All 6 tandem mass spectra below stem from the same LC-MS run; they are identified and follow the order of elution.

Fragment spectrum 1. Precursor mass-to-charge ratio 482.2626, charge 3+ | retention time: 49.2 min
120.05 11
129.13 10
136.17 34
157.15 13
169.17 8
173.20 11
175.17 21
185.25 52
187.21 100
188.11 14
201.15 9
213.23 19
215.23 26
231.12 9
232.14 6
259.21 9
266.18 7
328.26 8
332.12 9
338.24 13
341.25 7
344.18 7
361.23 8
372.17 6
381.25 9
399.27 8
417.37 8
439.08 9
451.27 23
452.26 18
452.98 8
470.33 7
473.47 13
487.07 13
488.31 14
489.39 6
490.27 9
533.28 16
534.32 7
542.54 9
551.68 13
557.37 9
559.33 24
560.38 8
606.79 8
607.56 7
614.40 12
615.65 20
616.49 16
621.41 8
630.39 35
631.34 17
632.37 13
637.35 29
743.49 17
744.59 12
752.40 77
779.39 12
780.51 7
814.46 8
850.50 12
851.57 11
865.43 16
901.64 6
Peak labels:
| m/z | ion |
|---|---|
| 157.15 | y1-18 |
| 175.17 | y1 |
| 187.21 | a2 |
| 215.23 | b2 |
| 344.18 | b3 |
| 372.17 | y7^2 |
| 417.37 | y3 |
| 451.27 | y9^2 |
| 487.07 | y10^2 |
| 488.31 | y4 |
| 489.39 | y4+i |
| 551.68 | y11^2 |
| 559.33 | y5 |
| 560.38 | y5+i |
| 630.39 | y6 |
| 743.49 | y7 |
| 814.46 | y8 |
| 901.64 | y9 |
ID: TLEEASALAAANKR 99%

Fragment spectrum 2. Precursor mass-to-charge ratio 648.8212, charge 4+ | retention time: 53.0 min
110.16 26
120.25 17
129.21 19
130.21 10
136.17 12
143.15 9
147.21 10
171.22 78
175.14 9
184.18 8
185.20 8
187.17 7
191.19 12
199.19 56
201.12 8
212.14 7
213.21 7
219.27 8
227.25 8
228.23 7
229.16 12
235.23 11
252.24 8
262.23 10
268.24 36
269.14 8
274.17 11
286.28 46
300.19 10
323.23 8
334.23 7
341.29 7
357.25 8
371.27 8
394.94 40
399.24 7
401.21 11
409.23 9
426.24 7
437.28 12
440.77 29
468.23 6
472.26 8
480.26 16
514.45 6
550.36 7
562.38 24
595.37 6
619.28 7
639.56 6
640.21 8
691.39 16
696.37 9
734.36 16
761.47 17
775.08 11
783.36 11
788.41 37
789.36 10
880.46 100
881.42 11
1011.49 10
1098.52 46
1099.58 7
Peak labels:
| m/z | ion |
|---|---|
| 110.16 | Imm-H |
| 175.14 | y1 |
| 187.17 | b4^2 |
| 201.12 | a2 |
| 212.14 | b2-17 |
| 229.16 | b2 |
| 262.23 | y2 |
| 268.24 | b3-18 |
| 286.28 | b3 |
| 394.94 | y7^2 |
| 562.38 | y5 |
| 691.39 | y6 |
| 775.08 | y14^2 |
| 788.41 | y7 |
| 789.36 | y7+i |
ID: NNGSEVQSLDPHKIEGVPESNVSR 90%

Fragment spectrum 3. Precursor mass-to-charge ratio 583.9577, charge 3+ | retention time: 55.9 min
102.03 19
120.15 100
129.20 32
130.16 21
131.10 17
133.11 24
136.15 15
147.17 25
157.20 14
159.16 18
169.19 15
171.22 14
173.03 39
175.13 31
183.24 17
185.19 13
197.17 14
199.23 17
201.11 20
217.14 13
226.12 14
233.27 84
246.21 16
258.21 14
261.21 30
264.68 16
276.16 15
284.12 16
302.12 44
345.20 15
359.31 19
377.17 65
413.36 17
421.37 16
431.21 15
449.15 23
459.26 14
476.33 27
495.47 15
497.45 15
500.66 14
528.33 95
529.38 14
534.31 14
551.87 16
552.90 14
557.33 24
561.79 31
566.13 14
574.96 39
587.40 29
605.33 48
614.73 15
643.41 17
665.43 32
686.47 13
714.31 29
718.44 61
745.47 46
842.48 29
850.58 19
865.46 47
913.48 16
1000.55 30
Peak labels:
| m/z | ion |
|---|---|
| 120.15 | Imm-F |
| 175.13 | y1 |
| 233.27 | a2 |
| 261.21 | b2 |
| 264.68 | y4^2 |
| 431.21 | y3 |
| 528.33 | y4 |
| 529.38 | y4+i |
| 557.33 | y10^2 |
| 643.41 | y5 |
| 665.43 | y12^2 |
| 714.31 | y6 |
| 745.47 | y13^2 |
| 842.48 | y7 |
| 913.48 | y8 |
| 1000.55 | y9 |
ID: LFC[Carbamidomethyl]TDLSAQADPQKR 99%

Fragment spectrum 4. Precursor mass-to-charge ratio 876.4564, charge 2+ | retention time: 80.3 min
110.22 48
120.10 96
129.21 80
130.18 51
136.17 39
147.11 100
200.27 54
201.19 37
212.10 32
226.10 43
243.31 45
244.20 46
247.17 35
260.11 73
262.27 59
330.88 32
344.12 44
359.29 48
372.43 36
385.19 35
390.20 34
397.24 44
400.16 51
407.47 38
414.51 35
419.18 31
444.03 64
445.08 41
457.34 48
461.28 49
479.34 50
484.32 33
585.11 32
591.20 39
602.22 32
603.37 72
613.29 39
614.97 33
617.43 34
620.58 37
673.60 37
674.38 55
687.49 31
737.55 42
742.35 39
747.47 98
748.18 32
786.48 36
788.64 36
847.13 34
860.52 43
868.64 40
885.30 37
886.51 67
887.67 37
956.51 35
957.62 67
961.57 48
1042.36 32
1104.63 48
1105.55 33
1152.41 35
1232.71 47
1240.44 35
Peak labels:
| m/z | ion |
|---|---|
| 120.10 | Imm-F |
| 147.11 | y1 |
| 226.10 | b2-18 |
| 244.20 | b2 |
| 260.11 | y2 |
| 344.12 | a3 |
| 407.47 | y3 |
| 602.22 | b5 |
| 786.48 | b7 |
| 885.30 | b8 |
| 956.51 | b9 |
ID: SRQDDAIVAFQNFIK 99%

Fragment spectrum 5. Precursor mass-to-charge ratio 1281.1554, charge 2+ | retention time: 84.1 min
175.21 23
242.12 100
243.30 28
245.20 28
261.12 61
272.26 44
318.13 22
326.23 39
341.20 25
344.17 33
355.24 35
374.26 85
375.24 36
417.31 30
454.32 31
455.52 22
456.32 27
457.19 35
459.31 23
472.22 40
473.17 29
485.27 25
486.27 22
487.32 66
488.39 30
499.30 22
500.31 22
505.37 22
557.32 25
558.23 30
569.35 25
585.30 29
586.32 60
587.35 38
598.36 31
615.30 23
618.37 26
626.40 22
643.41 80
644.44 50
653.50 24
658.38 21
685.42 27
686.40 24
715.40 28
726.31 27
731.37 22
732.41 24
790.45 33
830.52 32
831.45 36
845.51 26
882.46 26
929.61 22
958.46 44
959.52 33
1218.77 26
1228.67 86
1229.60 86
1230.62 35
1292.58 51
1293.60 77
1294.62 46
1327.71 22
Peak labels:
| m/z | ion |
|---|---|
| 175.21 | y1 |
| 242.12 | b2 |
| 272.26 | y2 |
| 341.20 | b3 |
| 456.32 | b4 |
| 499.30 | y5 |
| 557.32 | a5 |
| 585.30 | b5 |
| 598.36 | y13^2 |
| 831.45 | y9 |
| 845.51 | b7 |
| 958.46 | b8 |
| 959.52 | b8+i |
| 1292.58 | y14 |
ID: IQVDEPYILVVPSYGGGGM[Oxidation]AGAVPR 90%

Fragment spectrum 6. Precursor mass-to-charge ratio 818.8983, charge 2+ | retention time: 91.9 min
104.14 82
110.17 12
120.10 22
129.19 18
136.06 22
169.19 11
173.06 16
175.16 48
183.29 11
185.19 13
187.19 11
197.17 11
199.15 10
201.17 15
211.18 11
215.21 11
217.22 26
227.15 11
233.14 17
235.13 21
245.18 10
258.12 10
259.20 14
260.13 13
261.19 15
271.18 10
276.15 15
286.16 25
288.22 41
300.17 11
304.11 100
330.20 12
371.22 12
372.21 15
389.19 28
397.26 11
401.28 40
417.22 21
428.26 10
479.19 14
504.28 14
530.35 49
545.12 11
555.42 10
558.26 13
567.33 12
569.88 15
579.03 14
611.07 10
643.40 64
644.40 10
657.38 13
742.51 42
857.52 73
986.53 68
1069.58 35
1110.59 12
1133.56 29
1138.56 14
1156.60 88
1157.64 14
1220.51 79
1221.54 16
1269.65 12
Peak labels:
| m/z | ion |
|---|---|
| 104.14 | Imm-M |
| 173.06 | b2 |
| 175.16 | y1 |
| 271.18 | y2-17 |
| 276.15 | a3 |
| 286.16 | b3-18 |
| 288.22 | y2 |
| 304.11 | b3 |
| 389.19 | a4 |
| 401.28 | y3 |
| 417.22 | b4 |
| 504.28 | b5 |
| 530.35 | y4 |
| 567.33 | y9^2 |
| 611.07 | y10^2 |
| 643.40 | y5 |
| 644.40 | y5+i |
| 742.51 | y6 |
| 857.52 | y7 |
| 986.53 | y8 |
| 1133.56 | y9 |
| 1220.51 | y10 |
| 1221.54 | y10+i |
ID: GDMLSM[Oxidation]EDVLEILR 99%

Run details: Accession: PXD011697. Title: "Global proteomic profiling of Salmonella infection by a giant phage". Conditions of this sample: organism: Salmonella enterica serovar Typhimurium; material: cells; medium: M9CA medium with glucose. The protein sample was treated with trypsin for digestion. What were the spectra measured on? Orbitrap Fusion Lumos. The fragment scans are low resolution (about ±0.5 m/z).